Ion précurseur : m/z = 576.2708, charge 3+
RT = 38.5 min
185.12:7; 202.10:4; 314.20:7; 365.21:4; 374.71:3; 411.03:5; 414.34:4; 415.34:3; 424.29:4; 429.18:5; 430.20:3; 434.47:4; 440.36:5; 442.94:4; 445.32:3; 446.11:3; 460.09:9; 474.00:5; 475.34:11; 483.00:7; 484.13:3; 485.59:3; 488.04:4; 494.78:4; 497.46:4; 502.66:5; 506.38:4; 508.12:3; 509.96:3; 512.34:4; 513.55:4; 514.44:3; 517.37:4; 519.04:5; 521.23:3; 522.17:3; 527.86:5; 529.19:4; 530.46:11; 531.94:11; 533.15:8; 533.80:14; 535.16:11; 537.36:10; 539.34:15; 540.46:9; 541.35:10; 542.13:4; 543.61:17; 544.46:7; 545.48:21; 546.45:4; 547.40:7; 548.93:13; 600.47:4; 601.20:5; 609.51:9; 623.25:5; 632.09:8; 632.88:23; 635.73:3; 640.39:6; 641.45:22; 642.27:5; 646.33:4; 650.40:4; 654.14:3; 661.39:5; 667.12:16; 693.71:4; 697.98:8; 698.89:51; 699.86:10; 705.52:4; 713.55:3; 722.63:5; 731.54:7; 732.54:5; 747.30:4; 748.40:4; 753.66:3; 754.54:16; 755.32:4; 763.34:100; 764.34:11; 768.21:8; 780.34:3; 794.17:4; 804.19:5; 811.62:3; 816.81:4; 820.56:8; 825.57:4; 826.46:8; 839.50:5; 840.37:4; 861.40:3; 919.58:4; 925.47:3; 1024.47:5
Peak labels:
748.40	y5
919.58	y7
460.09	y7++
533.80	y8++
641.45	y10++
698.89	y11++
763.34	y12++
820.56	y13++
202.10	b2
545.48	y4-NH3
754.54	y12-H2O++
546.45	y4-NH3 isotope
Proposed peptides:
- SNEDQSM[+15.9949]GNWQIK[+8.0142]R[+10.0083] - 99%
Elemental formula: C57[13C]12H109N17[15N]6O26S
Precursor mass error: +2.7 ppm
Intensity explained: 33%
Cleavages seen: 7 of 13
Neutral mass: 1725.791 Da

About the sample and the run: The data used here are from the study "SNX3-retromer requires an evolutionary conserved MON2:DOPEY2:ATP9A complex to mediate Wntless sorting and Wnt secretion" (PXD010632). Species of origin: Homo sapiens. The study identifies interaction partners of the retromer-associated sorting nexin SNX3 in human cells to understand how SNX3-retromer sorts the Wnt chaperone Wntless. GFP, GFP-SNX3 and GFP-SNX12 expressing RPE-1 cells were SILAC-labelled, immunoisolated with GFP traps, pooled and analysed together in one multiplexed LC-MS/MS dataset. Recorded for this sample: strain: RPE-1; material: cell lysate; extract: GFP nanotrap immunoprecipitation; silac channels: GFP (light), GFP-SNX3 (medium), GFP-SNX12 (heavy). Peptides were generated by digestion with trypsin. The peptide ions were fragmented by CID; the mass spectrometer was LTQ Orbitrap Velos. The fragment scans are low resolution (about ±0.5 m/z).